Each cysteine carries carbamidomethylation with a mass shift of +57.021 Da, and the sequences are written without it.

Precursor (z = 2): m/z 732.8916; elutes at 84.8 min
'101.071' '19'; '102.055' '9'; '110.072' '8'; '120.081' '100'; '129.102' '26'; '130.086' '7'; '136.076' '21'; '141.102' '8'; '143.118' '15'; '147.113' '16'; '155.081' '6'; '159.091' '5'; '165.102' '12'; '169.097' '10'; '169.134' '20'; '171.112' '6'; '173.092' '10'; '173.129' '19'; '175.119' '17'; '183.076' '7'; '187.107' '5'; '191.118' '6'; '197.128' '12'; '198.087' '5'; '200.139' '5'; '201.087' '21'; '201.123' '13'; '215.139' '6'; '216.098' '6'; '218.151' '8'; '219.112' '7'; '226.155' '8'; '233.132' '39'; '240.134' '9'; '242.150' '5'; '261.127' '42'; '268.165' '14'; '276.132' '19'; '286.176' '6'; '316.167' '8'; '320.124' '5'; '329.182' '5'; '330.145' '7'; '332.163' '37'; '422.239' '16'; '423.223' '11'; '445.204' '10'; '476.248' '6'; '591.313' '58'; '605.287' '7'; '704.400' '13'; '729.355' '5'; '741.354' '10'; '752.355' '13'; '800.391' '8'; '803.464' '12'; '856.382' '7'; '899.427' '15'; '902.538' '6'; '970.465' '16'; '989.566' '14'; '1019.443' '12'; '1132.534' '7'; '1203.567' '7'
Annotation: 147.113 is y1 +K, 423.223 is y3 +FE, 591.313 is y5 +PA, 704.400 is y6 +L, 803.464 is y7 +V, 902.538 is y8 +V, 989.566 is y9 +S, 201.087 is b2 +EA, 129.102 is y1-H2O, 130.086 is y1-NH3, 476.248 is y4-H2O, 183.076 is b2-H2O, 330.145 is b3-H2O, 102.055 is a1, 173.092 is a2, 268.165 is SVV-H2O internal, 286.176 is SVV internal, 316.167 is PAF internal, 445.204 is PAFE internal, 101.071 is Imm-Q, 120.081 is Imm-F
Candidate: EAFQSVVLPAFEK (0.99)
Chemical formula: C69H105N15O20
Precursor mass error: +1.8 ppm
Share of listed intensity explained: 42%
Protein match: Enhancer of mRNA-decapping protein 4 (EDC4, Q6P2E9)
Species: Homo sapiens
Stretches of unproven order: E1-A2, F3-Q4, P9-A10, F11-E12

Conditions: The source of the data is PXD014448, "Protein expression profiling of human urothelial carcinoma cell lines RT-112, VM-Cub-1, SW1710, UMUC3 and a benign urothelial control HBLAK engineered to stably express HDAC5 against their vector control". Source species: Homo sapiens. enzyme=trypsin. Precursors were fragmented using HCD; instrument: Q Exactive.